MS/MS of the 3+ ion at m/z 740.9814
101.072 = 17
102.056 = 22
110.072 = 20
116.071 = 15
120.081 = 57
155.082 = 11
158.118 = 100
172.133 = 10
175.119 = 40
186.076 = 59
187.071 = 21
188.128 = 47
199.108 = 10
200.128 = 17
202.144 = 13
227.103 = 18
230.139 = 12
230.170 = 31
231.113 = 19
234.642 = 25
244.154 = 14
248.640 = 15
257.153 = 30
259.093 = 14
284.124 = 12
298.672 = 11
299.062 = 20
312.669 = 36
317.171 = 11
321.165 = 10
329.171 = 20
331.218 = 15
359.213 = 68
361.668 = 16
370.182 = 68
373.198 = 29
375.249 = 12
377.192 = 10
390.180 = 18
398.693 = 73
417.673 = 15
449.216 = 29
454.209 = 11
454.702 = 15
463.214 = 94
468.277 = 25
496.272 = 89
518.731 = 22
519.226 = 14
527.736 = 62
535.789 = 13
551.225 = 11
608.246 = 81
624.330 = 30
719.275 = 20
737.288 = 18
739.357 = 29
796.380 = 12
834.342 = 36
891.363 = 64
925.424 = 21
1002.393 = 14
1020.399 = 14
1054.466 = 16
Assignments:
463.214  b6++
496.272  b2
608.246  y5
398.693  b5++
359.213  b1
370.182  b4++
891.363  y8
527.736  b7++
120.081  F immonium
175.119  y1
312.669  b3++
834.342  y7
230.170  intact tag
624.330  b3
739.357  b4
468.277  a2
102.056  E immonium
518.731  b7-H2O++
925.424  b6
187.071  int. GE
110.072  H immonium
719.275  y6-H2O
390.180  b5-NH3++
737.288  y6
227.103  int. PE
101.072  Q immonium
361.668  b4-NH3++
1054.466  b7
248.640  b2++
417.673  y7++
454.702  b6-NH3++
331.218  a1
1020.399  y9
259.093  int. EE
1002.393  y9-H2O
519.226  b7-NH3++
284.124  int. EGP
796.380  b5
454.209  b6-H2O++
155.082  int. GP
551.225  y4
199.108  int. PE-CO
Best hit: (tmt)-EHQDGEEFEGPEGSC(cam)ER (99%)
Modifications: a TMT 6/10/11-plex tag on the N-terminus and carbamidomethylation on C15
Chemical formula: C87[13C]4H134N25[15N]O37S
Monoisotopic mass: 2219.9228 Da
Backbone bonds with an ion: 14 of 16
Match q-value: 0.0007
Protein: Kielin/chordin-like protein (Kcp, Q3U492)

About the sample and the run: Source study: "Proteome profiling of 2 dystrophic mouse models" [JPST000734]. The sample originates from Mus musculus. The sample: strain: C57BL/6 background; material: tibialis anterior muscle; health: mixed: healthy and Duchenne muscular dystrophy models; time: 80 weeks of age; multiplexed genotypes: wild type, mdx, mdx52 (3 mice each); fraction: IEF fraction 19. Digested with trypsin. Data were collected with HCD fragmentation on Q Exactive.